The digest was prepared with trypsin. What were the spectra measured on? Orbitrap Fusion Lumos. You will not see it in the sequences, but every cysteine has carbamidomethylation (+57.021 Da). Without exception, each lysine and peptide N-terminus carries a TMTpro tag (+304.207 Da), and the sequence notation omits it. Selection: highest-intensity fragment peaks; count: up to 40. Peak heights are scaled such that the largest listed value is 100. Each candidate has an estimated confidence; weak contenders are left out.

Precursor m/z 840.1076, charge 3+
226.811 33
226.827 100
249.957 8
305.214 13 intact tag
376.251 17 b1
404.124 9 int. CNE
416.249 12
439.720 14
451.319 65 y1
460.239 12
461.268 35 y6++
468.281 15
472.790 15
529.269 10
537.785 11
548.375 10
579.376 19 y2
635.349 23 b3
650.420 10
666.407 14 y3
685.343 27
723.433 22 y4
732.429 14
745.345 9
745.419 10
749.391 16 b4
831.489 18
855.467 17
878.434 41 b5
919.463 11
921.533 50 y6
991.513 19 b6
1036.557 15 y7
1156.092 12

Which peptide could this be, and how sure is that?
1. AVCNELTNYLDPTGSQK 99%

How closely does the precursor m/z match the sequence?
The m/z calculates to 840.1083, so the error is -0.8 ppm.

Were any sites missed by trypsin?
No, none.